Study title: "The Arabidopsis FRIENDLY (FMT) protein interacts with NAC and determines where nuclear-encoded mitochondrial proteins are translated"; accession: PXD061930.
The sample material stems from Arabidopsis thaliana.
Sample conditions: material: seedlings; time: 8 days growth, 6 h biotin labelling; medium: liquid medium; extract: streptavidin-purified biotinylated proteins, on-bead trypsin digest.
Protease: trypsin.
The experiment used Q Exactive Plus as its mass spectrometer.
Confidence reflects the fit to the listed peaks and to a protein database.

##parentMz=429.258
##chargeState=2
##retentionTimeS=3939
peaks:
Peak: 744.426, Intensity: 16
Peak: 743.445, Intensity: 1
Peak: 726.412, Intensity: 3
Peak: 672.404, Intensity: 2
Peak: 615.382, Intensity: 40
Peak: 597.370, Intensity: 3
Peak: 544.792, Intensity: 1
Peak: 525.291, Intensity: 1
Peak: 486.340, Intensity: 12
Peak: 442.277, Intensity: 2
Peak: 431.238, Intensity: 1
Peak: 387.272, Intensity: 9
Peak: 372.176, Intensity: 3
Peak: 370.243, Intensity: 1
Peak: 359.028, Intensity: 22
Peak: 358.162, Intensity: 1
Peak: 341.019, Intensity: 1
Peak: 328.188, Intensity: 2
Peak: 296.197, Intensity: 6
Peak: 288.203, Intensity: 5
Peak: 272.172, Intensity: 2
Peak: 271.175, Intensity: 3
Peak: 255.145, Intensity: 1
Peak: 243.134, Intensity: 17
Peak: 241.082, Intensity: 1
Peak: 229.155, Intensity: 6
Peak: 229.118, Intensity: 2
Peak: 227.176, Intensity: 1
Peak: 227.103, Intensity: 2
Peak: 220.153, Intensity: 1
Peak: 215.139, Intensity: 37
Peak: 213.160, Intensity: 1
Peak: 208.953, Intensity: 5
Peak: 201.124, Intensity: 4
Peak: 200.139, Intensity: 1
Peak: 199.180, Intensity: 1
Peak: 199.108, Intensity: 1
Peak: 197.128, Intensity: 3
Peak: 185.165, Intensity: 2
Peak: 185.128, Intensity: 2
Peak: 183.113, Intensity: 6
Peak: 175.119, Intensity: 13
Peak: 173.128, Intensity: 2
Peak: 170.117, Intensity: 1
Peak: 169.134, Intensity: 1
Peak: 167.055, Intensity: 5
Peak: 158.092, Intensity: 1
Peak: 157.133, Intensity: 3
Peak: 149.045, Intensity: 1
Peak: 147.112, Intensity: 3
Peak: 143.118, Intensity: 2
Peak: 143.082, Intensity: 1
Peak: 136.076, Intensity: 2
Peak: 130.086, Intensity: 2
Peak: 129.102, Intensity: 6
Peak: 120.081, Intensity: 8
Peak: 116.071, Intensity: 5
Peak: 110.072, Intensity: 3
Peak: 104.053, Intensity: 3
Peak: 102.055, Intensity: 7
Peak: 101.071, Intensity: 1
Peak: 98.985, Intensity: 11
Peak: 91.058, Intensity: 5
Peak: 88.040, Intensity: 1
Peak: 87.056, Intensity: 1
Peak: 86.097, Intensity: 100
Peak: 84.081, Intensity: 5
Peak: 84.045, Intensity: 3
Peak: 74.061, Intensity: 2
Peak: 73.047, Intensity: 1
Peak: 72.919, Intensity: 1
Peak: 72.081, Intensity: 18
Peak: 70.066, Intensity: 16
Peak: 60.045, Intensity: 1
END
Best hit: LEEVVLR
Match confidence: 98%
Modifications: none
Calculated monoisotopic mass: 856.5018 Da
Cleavages seen: 6 of 6
Peak annotations: 72.081 is immonium V, 84.045 is immonium E-H2O, 86.097 is immonium L/I, 102.055 is immonium E, 158.092 is y1-NH3, 175.119 is y1, 185.165 is int VL-CO, 201.124 is int EV-CO, 213.160 is int VL, 215.139 is a2, 229.118 is int EV, 243.134 is b2, 271.175 is y2-NH3, 288.203 is y2, 328.188 is int EVV, 358.162 is int EEV, 370.243 is y3-NH3, 372.176 is b3, 387.272 is y3, 486.340 is y4, 597.370 is y5-H2O, 615.382 is y5, 726.412 is y6-H2O, 744.426 is y6